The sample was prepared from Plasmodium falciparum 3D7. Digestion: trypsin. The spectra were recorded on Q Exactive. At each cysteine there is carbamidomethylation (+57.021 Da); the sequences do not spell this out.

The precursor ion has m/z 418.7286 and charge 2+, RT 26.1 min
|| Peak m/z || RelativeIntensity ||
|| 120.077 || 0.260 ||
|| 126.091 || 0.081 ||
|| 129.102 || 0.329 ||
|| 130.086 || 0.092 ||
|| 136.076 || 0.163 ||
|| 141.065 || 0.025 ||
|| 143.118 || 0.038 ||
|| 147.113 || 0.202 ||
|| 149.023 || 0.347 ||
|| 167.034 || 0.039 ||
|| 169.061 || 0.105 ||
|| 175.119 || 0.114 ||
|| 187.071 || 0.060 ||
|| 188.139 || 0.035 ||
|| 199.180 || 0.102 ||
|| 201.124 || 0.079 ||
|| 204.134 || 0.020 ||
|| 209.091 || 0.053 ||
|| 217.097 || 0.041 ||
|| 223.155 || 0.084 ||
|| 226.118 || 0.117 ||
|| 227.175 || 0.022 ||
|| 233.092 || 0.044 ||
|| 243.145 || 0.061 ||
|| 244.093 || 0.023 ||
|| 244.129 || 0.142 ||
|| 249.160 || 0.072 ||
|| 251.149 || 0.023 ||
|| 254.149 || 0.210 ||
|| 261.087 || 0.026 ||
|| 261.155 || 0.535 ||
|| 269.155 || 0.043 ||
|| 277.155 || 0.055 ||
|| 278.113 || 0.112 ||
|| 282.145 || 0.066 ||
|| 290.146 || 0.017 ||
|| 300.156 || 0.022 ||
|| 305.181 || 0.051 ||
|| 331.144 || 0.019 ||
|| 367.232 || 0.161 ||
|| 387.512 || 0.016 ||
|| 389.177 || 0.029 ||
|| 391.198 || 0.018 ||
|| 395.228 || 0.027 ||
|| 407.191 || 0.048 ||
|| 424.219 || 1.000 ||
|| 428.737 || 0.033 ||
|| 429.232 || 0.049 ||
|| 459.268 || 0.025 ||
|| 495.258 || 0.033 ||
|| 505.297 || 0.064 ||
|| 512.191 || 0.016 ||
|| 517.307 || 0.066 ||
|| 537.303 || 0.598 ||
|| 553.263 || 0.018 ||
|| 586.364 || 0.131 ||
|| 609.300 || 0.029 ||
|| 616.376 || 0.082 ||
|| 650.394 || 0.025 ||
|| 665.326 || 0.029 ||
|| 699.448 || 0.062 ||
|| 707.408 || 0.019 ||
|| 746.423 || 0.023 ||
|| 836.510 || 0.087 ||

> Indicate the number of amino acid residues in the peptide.
Residues: 7.

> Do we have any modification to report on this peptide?
No, none to report.

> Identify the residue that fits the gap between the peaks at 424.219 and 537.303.
Observed difference: 113.084. Matching residue: leucine or isoleucine (L/I). Residue mass: 113.084.

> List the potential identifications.
EGIIYNK
Confidence: secure, 99%

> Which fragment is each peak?
129.102 (y1-H2O+) | 130.086 (y1-NH3+) | 136.076 (immonium Y) | 147.113 (y1+) | 169.061 (b2-H2O+) | 187.071 (b2+) | 199.180 (internal II-CO) | 227.175 (internal II) | 243.145 (y2-H2O+) | 244.129 (y2-NH3+) | 249.160 (internal IY-CO) | 261.155 (y2+) | 269.155 (y4++) | 277.155 (internal IY) | 278.113 (internal YN) | 282.145 (b3-H2O+) | 300.156 (b3+) | 391.198 (internal IYN) | 395.228 (b4-H2O+) | 407.191 (y3-NH3+) | 424.219 (y3+) | 537.303 (y4+) | 707.408 (y6+)